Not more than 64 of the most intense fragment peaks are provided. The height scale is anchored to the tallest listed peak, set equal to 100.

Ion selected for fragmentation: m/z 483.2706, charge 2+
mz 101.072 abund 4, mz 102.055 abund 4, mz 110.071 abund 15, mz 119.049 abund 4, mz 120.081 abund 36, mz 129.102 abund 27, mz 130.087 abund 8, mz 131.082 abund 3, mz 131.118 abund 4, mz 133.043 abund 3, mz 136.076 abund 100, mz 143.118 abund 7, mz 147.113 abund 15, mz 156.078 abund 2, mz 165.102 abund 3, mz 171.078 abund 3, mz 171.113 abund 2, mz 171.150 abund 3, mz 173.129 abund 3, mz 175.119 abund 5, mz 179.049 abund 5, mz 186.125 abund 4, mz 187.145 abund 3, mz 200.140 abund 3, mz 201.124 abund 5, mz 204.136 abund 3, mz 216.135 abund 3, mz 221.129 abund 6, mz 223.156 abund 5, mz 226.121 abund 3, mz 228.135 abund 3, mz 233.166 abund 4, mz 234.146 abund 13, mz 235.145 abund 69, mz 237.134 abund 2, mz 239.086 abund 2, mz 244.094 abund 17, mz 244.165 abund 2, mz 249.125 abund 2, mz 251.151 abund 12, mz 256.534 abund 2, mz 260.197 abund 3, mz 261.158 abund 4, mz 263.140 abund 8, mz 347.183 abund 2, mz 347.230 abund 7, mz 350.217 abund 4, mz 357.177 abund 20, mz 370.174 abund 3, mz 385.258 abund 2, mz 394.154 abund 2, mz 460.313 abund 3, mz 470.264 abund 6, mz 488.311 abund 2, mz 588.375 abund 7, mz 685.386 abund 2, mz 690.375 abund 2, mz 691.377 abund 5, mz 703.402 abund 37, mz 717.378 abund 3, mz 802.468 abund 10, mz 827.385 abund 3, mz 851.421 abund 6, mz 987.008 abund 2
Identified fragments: 147.113 [y1], 234.146 [y2], 347.230 [y3], 460.313 [y4], 588.375 [y6], 703.402 [y7], 802.468 [y8], 263.140 [b2], 129.102 [y1-H2O], 130.087 [y1-NH3], 216.135 [y2-H2O], 685.386 [y7-H2O], 235.145 [a2], 173.129 [int(IS-CO)], 201.124 [int(IS)], 244.094 [int(DGA)], 357.177 [int(DGAL)], 136.076 [imm(Y)]
Best match: YVDGALISK [0.99]
Modified residues: none | Elemental formula: C44H72N10O14 | Precursor error: +3.8 ppm | Bond coverage: 7 of 8 | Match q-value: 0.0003 | Order taken from the database: G4-A5

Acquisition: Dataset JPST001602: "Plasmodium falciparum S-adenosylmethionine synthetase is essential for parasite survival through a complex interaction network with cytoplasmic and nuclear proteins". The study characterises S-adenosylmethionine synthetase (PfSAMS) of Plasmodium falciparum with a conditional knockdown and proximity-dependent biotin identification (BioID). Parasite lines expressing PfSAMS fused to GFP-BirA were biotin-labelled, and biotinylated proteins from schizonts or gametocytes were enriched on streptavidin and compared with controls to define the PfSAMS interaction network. Sample conditions: organism: Plasmodium falciparum; strain: NF54; extract: streptavidin pull-down of biotinylated proteins; method: nanoLC-MS/MS Orbitrap Exploris 480 DDA positive mode. The protease used was trypsin. Fragmented using HCD.